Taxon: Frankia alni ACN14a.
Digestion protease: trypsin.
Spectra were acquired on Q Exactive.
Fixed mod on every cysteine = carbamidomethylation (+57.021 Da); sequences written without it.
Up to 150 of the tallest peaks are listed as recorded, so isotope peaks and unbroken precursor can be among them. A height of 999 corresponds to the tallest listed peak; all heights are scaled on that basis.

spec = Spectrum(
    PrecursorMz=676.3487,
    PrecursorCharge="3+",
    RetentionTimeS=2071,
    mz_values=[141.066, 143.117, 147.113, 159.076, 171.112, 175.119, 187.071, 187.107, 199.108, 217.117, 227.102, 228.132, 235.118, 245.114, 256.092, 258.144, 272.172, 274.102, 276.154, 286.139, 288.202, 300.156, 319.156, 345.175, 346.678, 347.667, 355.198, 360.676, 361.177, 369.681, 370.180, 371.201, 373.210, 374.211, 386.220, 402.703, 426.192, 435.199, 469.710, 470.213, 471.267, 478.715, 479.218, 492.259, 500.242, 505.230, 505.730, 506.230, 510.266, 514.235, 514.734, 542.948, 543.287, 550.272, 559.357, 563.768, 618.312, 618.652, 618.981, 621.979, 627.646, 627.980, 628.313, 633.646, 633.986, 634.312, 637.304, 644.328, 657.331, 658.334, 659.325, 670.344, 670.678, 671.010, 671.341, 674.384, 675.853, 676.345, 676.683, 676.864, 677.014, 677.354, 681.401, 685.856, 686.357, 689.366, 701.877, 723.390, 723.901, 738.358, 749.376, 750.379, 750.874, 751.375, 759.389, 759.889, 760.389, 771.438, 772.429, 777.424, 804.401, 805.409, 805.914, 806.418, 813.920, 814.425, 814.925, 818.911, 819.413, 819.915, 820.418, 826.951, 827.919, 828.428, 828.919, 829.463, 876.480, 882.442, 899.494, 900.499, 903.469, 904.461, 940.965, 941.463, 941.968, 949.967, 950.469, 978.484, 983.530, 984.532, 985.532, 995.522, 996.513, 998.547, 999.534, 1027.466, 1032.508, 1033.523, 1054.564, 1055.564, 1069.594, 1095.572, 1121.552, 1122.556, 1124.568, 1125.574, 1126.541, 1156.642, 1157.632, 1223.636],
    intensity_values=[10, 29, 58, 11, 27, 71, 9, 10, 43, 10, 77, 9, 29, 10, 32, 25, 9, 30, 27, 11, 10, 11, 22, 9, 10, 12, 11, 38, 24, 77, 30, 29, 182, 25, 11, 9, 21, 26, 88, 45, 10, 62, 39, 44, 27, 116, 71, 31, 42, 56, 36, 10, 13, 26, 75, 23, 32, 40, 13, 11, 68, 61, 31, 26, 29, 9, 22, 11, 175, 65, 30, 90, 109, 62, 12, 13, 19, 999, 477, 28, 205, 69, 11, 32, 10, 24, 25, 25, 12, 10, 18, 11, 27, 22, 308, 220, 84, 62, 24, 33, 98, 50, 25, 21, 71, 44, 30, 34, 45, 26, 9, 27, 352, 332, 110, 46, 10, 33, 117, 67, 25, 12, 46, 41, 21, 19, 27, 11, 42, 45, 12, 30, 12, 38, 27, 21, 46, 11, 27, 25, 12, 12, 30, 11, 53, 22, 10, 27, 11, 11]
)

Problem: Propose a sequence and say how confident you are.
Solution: RGASVADFVEITRDHPEK (secure, 99%)

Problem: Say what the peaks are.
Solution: p^3 (676.345); p^3 isotope (676.683); b15^2 (827.919); b15^2 isotope (828.428); b14^2 (759.389); b14^2 isotope (759.889); p^3 2nd isotope (677.014); y3 (373.210); b7 (657.331); p-H2O^3 isotope (670.678); b8 (804.401); p-H2O^3 (670.344); b14^2 2nd isotope (760.389); internal PE (227.102); p^3 3rd isotope (677.354); b7 isotope (658.334); p-H2O^3 2nd isotope (671.010); y1 (147.113); y9 (1124.568); b8 isotope (805.409); b17^2 (940.965); b10 (1032.508); b15-NH3^2 (819.413); y4-H2O (492.259); internal PE-CO (199.108); y4 (510.266); b17^2 isotope (941.463); b15-H2O^2 (818.911); y7 (882.442); y11^2 (685.856); y8 (995.522); internal VA-CO (143.117); internal HP (235.118); y2 (276.154); b14-NH3^2 (750.874); internal VA (171.112); b15-NH3^2 isotope (819.915); y2-H2O (258.144); b9 (903.469); b13^2 (701.877); y3 isotope (374.211); y9 isotope (1125.574); b14-NH3^2 isotope (751.375); b17^2 2nd isotope (941.968); b8 2nd isotope (806.418); p-H2O^3 3rd isotope (671.341); internal AS (159.076); y10 (1223.636); internal VAD (286.139); y3-H2O (355.198); b5 (471.267); y3^2 (187.107); y11^2 isotope (686.357); internal AS-H2O (141.066); b15-NH3^2 2nd isotope (820.418); b8^2 (402.703); internal AD (187.071)